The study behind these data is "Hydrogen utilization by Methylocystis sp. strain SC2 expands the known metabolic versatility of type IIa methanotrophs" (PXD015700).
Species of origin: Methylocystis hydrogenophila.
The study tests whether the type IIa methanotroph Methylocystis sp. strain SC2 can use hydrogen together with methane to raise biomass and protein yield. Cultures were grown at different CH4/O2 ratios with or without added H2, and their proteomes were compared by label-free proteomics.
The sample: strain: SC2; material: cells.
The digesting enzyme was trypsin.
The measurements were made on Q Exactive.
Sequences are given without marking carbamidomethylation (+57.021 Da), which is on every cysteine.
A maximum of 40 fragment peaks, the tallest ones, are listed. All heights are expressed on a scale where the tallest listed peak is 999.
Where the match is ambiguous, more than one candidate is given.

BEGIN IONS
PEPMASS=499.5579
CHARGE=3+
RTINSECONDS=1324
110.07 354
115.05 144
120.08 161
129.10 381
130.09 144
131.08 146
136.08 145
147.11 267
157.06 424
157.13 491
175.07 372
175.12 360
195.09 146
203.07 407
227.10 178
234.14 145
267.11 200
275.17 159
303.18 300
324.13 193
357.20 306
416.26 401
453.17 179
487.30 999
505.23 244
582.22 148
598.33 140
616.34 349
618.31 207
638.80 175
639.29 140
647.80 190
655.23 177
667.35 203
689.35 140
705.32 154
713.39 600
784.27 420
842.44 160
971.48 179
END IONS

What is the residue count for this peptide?
Its length is 13 residues.

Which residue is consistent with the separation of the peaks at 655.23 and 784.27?
The peaks are 129.04 apart, matching glutamate (E) with residue mass 129.04.

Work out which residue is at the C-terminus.
R = arginine.

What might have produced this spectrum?
1. SDEGHEEPEALQR 0.99

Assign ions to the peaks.
imm(H)	110.07
a2	175.07
y1	175.12
int(GH)	195.09
b2	203.07
int(EP)	227.10
int(HE)	267.11
y2	303.18
int(EGH)	324.13
y6 2+	357.20
y3	416.26
int(EGHE)	453.17
y4	487.30
y5-H2O	598.33
y5	616.34
y11-H2O 2+	638.80
y11-NH3 2+	639.29
y11 2+	647.80
b6	655.23
y12 2+	705.32
y6	713.39
b7	784.27
y7	842.44
y8	971.48

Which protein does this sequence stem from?
HlyC/CorC family transporter (F7D13_08695, A0ABX6EL00, Methylocystis rosea), residues 336 to 348; it is shared, with other genes numbering 1.

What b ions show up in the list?
b2, b6 and b7.

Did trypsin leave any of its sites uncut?
Zero missed sites.

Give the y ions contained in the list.
y1, y2, y3, y4, y5, y6, y7, y8, y11 and y12.